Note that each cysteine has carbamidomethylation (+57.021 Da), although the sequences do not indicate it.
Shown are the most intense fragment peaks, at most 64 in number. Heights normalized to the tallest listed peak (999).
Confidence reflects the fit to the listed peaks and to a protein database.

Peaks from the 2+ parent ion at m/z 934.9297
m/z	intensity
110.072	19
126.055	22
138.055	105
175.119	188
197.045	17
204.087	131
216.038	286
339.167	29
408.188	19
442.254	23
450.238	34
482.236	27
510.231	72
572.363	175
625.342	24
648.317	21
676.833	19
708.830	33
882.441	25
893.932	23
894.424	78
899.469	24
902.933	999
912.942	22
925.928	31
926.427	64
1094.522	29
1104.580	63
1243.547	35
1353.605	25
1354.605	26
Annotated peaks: y1 +R at 175.119, y4 +IQR at 572.363, y12++ at 708.830, b3 +[Gln->pyro-Glu]-QVQ at 339.167, b5 +NG at 510.231, y3-NH3 at 442.254, y7-CH4SO at 899.469, y12-CH4SO++ at 676.833, a5 at 482.236, precursor-CH4SO++ at 902.933, precursor-H2O++ at 925.928, precursor-NH3++ at 926.427
Proposed peptide: [Gln->pyro-Glu]-QVQNGPSPDEM[Oxidation]DIQRR
Match probability: 0.90
PTMs: cyclisation to pyroglutamate on the N-terminus and oxidation on M11
Formula: C75H121N25O29S
Theoretical neutral mass: 1867.8483 Da
Matched intensity: 63%
Protein match: Ena/VASP-like protein (EVL, Q9UI08)
Protein positions: 124-139
Organism: Homo sapiens

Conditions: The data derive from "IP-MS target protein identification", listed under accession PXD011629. Digestion protease: trypsin. Precursor fragmentation: HCD.